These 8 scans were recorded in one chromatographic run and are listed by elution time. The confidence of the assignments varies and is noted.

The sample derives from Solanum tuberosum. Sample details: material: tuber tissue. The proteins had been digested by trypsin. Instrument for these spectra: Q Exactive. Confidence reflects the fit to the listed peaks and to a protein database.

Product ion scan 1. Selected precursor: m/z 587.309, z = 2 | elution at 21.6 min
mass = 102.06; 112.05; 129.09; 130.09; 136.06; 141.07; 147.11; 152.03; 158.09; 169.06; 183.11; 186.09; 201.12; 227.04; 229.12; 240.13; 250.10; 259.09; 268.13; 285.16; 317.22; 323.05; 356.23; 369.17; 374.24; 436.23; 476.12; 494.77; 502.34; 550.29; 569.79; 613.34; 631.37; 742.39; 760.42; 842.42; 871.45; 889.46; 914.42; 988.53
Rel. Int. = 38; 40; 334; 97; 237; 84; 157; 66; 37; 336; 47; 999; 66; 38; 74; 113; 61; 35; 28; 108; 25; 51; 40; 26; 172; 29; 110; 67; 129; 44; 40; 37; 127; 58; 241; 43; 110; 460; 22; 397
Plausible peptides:
- GQVEEEKGGIK, high, 99%
Modified residues: none; Intensity explained: 74%; Cleavages seen: 9 of 10; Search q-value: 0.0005; Measured neutral mass: 1172.603 Da; Order not shown by the fragments: G1-Q2
Ion assignments:
102.06 → imm E
130.09 → y1-NH3
147.11 → y1
158.09 → a2
169.06 → b2-NH3
186.09 → b2
201.12 → internal VE-CO
229.12 → internal VE
259.09 → internal EE
268.13 → b3-NH3
285.16 → b3
317.22 → y3
356.23 → y4-H2O
374.24 → y4
436.23 → y8-H2O^2
494.77 → y9^2
502.34 → y5
550.29 → y10-NH3^2
631.37 → y6
760.42 → y7
871.45 → y8-H2O
889.46 → y8
914.42 → b9
988.53 → y9

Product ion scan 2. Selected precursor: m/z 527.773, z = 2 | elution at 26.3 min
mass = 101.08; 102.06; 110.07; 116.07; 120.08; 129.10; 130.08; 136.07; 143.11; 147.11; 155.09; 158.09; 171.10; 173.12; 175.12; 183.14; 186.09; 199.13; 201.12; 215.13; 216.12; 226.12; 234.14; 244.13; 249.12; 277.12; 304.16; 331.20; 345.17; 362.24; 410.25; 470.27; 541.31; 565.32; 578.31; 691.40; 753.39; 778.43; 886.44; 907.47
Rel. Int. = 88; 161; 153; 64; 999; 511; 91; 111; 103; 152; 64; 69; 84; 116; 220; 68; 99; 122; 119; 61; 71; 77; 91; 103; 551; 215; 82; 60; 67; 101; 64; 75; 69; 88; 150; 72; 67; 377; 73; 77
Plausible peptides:
- FESLTDKSK, high, 99%
Modified residues: none; Intensity explained: 58%; Cleavages seen: 6 of 8; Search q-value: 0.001; Measured neutral mass: 1053.531 Da; Order not shown by the fragments: T5-D6, S8-K9
Ion assignments:
102.06 → imm E
120.08 → imm F
129.10 → y1-H2O
234.14 → y2
244.13 → internal DK
249.12 → a2
277.12 → b2
345.17 → internal TDK
362.24 → y3
578.31 → y5
691.40 → y6
778.43 → y7
907.47 → y8

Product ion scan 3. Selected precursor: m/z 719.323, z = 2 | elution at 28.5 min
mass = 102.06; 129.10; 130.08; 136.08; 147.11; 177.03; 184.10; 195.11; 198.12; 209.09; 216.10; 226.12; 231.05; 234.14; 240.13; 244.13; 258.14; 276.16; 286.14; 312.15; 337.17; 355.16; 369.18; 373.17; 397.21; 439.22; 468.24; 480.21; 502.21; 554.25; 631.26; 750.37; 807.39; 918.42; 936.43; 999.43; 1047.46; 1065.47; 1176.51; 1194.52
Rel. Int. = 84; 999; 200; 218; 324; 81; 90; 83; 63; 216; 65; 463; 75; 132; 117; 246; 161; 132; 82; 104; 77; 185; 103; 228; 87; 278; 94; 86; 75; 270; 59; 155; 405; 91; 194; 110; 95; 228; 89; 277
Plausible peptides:
- DKEEEGPVDYEK, high, 99%
Modified residues: none; Intensity explained: 78%; Cleavages seen: 9 of 11; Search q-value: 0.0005; Organism: Solanum tuberosum; Measured neutral mass: 1436.631 Da; Order not shown by the fragments: D1-K2, P7-V8
Ion assignments:
102.06 → imm E
129.10 → y1-H2O
136.08 → imm Y
147.11 → y1
226.12 → b2-H2O
244.13 → b2
258.14 → y2-H2O
276.16 → y2
312.15 → internal PVD
355.16 → b3-H2O
369.18 → internal GPVD
373.17 → b3
439.22 → y3
502.21 → b4
554.25 → y4
631.26 → b5
750.37 → y6
807.39 → y7
918.42 → y8-H2O
936.43 → y8
999.43 → b9
1047.46 → y9-H2O
1065.47 → y9
1176.51 → y10-H2O
1194.52 → y10

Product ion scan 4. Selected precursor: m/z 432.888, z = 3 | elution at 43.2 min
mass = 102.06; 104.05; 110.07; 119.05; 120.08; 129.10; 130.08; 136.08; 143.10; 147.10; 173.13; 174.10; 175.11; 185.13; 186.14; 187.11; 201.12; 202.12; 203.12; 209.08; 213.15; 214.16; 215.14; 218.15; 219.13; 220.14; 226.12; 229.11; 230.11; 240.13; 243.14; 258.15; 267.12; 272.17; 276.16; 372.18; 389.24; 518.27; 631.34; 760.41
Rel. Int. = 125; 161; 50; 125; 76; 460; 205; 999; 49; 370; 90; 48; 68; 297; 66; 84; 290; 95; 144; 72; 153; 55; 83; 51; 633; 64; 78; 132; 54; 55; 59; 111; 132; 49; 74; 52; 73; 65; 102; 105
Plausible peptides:
- YMNKELELEK, fairly high, 90%
Modified residues: none; Intensity explained: 38%; Cleavages seen: 3 of 9; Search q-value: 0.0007; Measured neutral mass: 1295.642 Da; Order not shown by the fragments: Y1-K4, E5-E7, E9-K10
Ion assignments:
104.05 → imm M
129.10 → y1-H2O
130.08 → y1-NH3
136.08 → imm Y
258.15 → y2-H2O
267.12 → a2
276.16 → y2
389.24 → y3
760.41 → y6

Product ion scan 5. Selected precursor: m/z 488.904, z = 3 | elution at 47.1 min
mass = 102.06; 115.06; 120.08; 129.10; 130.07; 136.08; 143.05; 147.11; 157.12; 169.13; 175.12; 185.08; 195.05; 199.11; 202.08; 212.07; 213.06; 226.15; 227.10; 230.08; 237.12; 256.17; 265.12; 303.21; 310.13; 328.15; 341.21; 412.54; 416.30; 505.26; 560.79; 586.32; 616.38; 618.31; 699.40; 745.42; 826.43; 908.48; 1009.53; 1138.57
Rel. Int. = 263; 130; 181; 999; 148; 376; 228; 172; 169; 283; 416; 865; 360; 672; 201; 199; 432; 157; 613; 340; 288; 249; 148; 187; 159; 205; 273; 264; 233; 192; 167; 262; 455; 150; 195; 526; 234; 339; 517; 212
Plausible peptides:
- DNPETYEEALKR, high, 99%
Modified residues: none; Intensity explained: 39%; Cleavages seen: 9 of 11; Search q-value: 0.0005; Measured neutral mass: 1463.690 Da; Order not shown by the fragments: D1-N2, E8-A9
Ion assignments:
102.06 → imm E
136.08 → imm Y
175.12 → y1
202.08 → a2
212.07 → b2-H2O
230.08 → b2
303.21 → y2
328.15 → internal PET
412.54 → y10^3
416.30 → y3
560.79 → y9-H2O^2
616.38 → y5
745.42 → y6
908.48 → y7
1009.53 → y8
1138.57 → y9

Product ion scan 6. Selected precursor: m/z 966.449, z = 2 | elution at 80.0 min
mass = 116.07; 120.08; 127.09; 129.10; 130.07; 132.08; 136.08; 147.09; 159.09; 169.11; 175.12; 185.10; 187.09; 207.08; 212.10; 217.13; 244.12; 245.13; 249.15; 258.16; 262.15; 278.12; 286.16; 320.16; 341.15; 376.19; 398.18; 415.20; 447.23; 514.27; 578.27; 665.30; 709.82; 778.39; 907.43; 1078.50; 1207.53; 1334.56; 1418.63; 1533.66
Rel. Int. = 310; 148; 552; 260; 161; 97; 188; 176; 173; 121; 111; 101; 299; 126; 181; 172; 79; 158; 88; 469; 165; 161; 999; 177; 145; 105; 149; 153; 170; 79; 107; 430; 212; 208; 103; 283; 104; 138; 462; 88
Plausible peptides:
- VWLDPNEGNEISMANSR, high, 99%
Modified residues: none; Intensity explained: 57%; Cleavages seen: 13 of 16; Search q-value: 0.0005; Measured neutral mass: 1930.883 Da; Order not shown by the fragments: V1-W2, P5-N6, G8-N9
Ion assignments:
159.09 → imm W
175.12 → y1
212.10 → internal PN
245.13 → y2-NH3
258.16 → a2
262.15 → y2
286.16 → b2
376.19 → y3
415.20 → internal WLD
447.23 → y4
514.27 → b4
578.27 → y5
665.30 → y6
709.82 → y13^2
778.39 → y7
907.43 → y8
1078.50 → y10
1207.53 → y11
1418.63 → y13
1533.66 → y14

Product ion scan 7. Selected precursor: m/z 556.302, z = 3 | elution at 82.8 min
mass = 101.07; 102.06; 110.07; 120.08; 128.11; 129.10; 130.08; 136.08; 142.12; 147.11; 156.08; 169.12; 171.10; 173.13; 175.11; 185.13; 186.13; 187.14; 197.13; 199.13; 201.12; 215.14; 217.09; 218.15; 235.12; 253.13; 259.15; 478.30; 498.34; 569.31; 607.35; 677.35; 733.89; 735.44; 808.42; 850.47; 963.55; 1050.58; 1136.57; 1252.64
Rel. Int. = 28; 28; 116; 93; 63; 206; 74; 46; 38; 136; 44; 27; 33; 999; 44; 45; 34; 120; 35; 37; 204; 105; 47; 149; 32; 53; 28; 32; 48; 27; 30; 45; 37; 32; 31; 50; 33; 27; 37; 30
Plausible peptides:
- SILTDSSLDKEFIAK, high, 99%
Modified residues: none; Intensity explained: 63%; Cleavages seen: 12 of 14; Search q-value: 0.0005; Organism: Solanum tuberosum; Measured neutral mass: 1665.884 Da; Order not shown by the fragments: S1-I2, F12-I13
Ion assignments:
102.06 → imm E
120.08 → imm F
147.11 → y1
173.13 → a2
185.13 → internal IA
201.12 → b2
215.14 → internal LT
218.15 → y2
478.30 → y4
569.31 → y10^2
607.35 → y5
677.35 → y12^2
733.89 → y13^2
735.44 → y6
850.47 → y7
963.55 → y8
1050.58 → y9
1252.64 → y11

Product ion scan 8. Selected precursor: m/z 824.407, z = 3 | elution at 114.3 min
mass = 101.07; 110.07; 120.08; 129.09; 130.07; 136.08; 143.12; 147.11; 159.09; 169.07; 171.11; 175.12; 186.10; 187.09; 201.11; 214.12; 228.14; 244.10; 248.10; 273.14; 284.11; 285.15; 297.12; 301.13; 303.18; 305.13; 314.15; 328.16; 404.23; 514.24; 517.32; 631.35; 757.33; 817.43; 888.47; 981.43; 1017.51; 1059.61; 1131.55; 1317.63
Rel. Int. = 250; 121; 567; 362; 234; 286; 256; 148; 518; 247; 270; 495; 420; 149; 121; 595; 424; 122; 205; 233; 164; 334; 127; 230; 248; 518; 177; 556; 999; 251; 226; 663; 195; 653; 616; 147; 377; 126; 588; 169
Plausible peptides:
- GQQIAENPHAALLFYWDDLNR, low, 55%
Measured neutral mass: 2470.199 Da
Ion assignments:
110.07 → imm H
120.08 → imm F
136.08 → imm Y
159.09 → imm W
175.12 → y1
297.12 → b3-NH3
314.15 → b3
981.43 → y7